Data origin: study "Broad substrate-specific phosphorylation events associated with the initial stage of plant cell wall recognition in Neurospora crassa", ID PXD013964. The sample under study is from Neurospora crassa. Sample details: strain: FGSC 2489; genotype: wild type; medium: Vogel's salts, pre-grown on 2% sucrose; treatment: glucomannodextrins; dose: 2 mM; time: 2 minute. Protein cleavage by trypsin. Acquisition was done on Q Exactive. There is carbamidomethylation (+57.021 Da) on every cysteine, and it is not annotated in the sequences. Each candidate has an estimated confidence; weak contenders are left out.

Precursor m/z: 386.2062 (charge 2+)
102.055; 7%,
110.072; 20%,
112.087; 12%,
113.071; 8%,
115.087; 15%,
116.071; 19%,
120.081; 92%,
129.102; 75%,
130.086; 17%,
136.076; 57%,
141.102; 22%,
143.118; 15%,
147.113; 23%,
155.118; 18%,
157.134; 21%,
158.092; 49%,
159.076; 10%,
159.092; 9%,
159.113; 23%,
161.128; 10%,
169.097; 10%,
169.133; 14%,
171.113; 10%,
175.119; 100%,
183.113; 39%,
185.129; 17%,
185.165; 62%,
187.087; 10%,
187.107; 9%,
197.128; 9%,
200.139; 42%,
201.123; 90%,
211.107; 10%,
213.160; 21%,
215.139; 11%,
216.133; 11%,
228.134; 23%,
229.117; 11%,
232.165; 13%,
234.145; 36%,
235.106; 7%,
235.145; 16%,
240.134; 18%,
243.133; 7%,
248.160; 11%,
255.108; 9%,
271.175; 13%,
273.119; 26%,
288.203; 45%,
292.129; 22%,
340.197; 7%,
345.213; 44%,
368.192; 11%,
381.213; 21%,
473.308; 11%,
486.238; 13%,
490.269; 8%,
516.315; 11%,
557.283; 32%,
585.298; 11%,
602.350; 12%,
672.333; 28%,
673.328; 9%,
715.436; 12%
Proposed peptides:
* VSGFFSK [0.99]
PTMs: none
Formula: C37H54N8O10
Bonds covered: 5 of 6
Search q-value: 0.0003
From protein: AMP-activated protein kinase glycogen-binding domain-containing protein (NCU03870, V5IM39)
Position in protein: 821-827
Protein's organism: Neurospora crassa
Neutral mass: 770.398 Da
Order not fixed by the main ion series: G3-F4
Labelled peaks: imm. F = 120.081; y1-H2O = 129.102; y1-NH3 = 130.086; y1 = 147.113; a2 = 159.113; b2-H2O = 169.097; b2 = 187.107; a3 = 216.133; y2 = 234.145; y3 = 381.213; y5 = 585.298; y6 = 672.333